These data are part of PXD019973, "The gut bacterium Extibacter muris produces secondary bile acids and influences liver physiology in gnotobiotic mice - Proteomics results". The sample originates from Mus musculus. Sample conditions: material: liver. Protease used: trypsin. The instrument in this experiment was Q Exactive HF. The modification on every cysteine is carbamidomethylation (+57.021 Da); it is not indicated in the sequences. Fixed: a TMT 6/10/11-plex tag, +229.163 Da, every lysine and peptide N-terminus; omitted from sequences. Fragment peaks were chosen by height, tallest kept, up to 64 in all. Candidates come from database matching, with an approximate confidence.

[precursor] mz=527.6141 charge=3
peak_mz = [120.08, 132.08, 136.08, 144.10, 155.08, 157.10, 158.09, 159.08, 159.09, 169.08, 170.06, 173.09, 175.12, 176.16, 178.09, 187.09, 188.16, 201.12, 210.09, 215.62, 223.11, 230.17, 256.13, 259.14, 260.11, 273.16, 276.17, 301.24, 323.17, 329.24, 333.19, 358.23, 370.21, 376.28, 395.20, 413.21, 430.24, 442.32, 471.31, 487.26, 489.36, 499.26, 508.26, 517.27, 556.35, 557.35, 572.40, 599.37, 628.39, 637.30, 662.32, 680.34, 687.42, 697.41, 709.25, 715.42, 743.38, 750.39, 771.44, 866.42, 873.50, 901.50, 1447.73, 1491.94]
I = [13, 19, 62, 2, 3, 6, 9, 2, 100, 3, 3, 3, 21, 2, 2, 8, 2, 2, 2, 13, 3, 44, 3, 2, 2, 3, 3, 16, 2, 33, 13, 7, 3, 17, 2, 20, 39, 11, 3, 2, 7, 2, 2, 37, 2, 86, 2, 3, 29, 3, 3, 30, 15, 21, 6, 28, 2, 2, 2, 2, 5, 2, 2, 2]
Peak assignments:
| m/z | ion |
|---|---|
| 175.12 | y1 |
| 276.17 | y2 |
| 333.19 | y3 |
| 430.24 | y4 |
| 215.62 | y4^2+ |
| 517.27 | y5 |
| 259.14 | y5^2+ |
| 680.34 | y6 |
| 866.42 | y7 |
| 329.24 | b1 |
| 442.32 | b2 |
| 557.35 | b3 |
| 628.39 | b4 |
| 715.42 | b5 |
| 901.50 | b6 |
| 158.09 | y1-NH3 |
| 413.21 | y4-NH3 |
| 499.26 | y5-H2O |
| 662.32 | y6-H2O |
| 697.41 | b5-H2O |
| 301.24 | a1 |
| 687.42 | a5 |
| 873.50 | a6 |
| 155.08 | int. PG |
| 159.08 | int. AS |
| 256.13 | int. PGT |
| 136.08 | immonium Y |
| 159.09 | immonium W |
| 230.17 | cleaved tag |
Putative IDs:
  VLDASWYSPGTR | 0.99
Elemental formula: C69[13C]4H110N17[15N]O21 | Calculated mass: 1579.8197 Da | Precursor error: +0.5 ppm | Share of listed intensity explained: 82% | Bond coverage: 11 of 11 | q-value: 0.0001 | Residues the ladder does not order: none